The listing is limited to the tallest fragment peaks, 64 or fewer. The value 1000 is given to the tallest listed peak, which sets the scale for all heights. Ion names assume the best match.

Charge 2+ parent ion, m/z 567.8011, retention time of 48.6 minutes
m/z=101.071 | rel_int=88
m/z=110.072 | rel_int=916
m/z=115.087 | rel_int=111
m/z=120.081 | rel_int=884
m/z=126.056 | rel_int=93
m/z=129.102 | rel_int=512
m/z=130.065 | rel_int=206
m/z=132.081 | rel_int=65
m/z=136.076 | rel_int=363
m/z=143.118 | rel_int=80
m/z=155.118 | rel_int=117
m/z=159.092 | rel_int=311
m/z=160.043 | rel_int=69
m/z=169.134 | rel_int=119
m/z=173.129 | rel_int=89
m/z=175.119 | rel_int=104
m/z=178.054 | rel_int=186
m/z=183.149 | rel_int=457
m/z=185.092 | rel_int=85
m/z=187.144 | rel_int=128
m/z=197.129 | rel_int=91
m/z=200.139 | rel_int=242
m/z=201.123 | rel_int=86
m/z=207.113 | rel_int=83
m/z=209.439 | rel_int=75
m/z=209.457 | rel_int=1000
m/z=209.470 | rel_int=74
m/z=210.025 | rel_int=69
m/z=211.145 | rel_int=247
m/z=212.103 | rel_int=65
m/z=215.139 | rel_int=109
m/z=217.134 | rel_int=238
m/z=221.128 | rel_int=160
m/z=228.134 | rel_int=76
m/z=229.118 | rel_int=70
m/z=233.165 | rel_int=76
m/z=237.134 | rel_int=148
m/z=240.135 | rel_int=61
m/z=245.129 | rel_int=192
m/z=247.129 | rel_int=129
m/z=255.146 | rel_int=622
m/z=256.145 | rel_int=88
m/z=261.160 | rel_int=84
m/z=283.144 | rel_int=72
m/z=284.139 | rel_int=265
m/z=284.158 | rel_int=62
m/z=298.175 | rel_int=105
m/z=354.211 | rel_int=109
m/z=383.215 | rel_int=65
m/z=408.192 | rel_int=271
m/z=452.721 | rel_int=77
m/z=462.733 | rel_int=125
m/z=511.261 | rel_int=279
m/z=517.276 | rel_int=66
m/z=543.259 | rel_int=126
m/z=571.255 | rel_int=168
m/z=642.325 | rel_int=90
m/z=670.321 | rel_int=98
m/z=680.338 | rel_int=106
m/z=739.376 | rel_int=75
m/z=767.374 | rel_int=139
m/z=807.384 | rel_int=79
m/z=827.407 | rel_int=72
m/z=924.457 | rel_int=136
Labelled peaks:
- 110.072: Imm-H
- 120.081: Imm-F
- 136.076: Imm-Y
- 183.149: a2
- 211.145: b2
- 237.134: y2-H2O
- 255.146: y2
- 354.211: y3
- 408.192: PFY internal
- 462.733: y7^2
- 511.261: y8^2
- 517.276: y4
- 571.255: PFYY internal
- 670.321: PFYYV internal
- 680.338: y5
- 767.374: PPFYYV internal
- 807.384: PFYYVH internal
- 827.407: y6
- 924.457: y7
Possible identities:
- IPPFYYVHV (almost certain)
Modified residues: none; Elemental formula: C59H79N11O12; Theoretical neutral mass: 1133.5910 Da; Explained intensity: 45%; Precursor neutral mass: 1133.588 Da; Specificity: one end was not made by the enzyme

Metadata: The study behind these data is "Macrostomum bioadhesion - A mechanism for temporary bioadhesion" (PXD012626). The sample originates from Macrostomum lignano. Sample details: strain: DV1. Cleavage enzyme: trypsin. Measured on Q Exactive (HCD).